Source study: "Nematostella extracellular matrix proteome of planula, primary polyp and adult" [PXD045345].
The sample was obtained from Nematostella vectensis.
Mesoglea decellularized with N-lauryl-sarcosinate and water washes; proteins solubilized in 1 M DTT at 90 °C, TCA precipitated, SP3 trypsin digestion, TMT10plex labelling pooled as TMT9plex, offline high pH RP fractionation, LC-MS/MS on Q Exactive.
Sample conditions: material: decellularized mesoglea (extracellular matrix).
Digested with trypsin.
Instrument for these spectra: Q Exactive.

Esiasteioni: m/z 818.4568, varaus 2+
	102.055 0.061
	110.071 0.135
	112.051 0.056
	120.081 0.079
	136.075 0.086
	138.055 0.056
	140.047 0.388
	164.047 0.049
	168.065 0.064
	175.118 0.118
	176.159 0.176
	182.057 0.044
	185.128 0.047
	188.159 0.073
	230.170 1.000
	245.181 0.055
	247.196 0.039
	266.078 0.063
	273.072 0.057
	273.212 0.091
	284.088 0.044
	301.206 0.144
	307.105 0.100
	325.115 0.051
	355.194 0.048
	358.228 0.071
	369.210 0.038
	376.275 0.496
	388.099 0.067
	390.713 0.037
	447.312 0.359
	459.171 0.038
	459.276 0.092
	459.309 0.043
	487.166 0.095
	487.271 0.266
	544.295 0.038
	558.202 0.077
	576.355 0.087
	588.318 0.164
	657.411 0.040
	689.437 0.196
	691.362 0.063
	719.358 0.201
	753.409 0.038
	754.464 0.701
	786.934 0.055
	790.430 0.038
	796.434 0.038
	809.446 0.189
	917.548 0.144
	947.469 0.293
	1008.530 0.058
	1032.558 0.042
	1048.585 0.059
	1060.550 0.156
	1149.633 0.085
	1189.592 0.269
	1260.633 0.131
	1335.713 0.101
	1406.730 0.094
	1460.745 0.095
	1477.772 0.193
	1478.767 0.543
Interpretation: [TMT6plex]-AGETMVELEAK[TMT6plex] - 99%
Molecular formula: C65[13C]8H124N14[15N]2O23S
Calculated monoisotopic mass: 1634.8955 Da
Error: +2.2 ppm
Explained intensity: 52%
Bond coverage: 9 of 10
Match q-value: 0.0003
Organism: Nematostella vectensis
Measured neutral mass: 1634.899 Da
Fragment assignments:
  376.28 y1
  447.31 y2
  576.36 y3
  689.44 y4
  917.55 y6
  459.28 y6^2+
  1048.59 y7
  1149.63 y8
  301.21 b1
  358.23 b2
  487.27 b3
  588.32 b4
  719.36 b5
  947.47 b7
  1060.55 b8
  1189.59 b9
  1260.63 b10
  273.21 a1
  691.36 a5
  1032.56 a8
  809.45 precursor-H2O^2+
  102.06 immonium E
  230.17 whole tag